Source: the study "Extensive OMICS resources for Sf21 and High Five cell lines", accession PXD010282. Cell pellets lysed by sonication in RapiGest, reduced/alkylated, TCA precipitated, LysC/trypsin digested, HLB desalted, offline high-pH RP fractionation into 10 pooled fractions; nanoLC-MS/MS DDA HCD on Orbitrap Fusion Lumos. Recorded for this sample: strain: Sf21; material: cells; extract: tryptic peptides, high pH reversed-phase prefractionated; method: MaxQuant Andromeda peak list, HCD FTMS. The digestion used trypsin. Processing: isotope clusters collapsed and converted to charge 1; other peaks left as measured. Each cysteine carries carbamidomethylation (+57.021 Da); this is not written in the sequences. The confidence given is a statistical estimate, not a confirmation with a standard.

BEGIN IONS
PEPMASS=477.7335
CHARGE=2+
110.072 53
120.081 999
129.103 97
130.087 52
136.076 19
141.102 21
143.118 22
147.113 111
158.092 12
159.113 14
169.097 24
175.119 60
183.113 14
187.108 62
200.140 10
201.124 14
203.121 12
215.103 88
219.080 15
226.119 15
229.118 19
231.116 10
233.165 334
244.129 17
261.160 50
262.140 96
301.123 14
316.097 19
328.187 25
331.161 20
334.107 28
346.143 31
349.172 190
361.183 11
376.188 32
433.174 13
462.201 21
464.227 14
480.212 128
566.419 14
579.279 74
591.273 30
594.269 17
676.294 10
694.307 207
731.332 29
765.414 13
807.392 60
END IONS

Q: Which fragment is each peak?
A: 120.081 [Imm-F]; 129.103 [y1-H2O]; 130.087 [y1-NH3]; 147.113 [y1]; 187.108 [internal DV-CO]; 201.124 [internal LD-CO]; 203.121 [internal VM-CO]; 215.103 [internal DV]; 219.080 [internal MS]; 229.118 [internal LD]; 231.116 [internal VM]; 233.165 [a2]; 244.129 [y2-H2O]; 261.160 [b2]; 262.140 [y2]; 316.097 [internal MSD-H2O]; 328.187 [internal LDV]; 331.161 [y3-H2O]; 334.107 [internal MSD]; 346.143 [internal DVM]; 349.172 [y3]; 376.188 [b3]; 433.174 [internal DVMS]; 462.201 [y4-H2O]; 480.212 [y4]; 579.279 [y5]; 676.294 [y6-H2O]; 694.307 [y6]; 807.392 [y7]

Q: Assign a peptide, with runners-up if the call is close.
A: FLDVMSDK - 0.99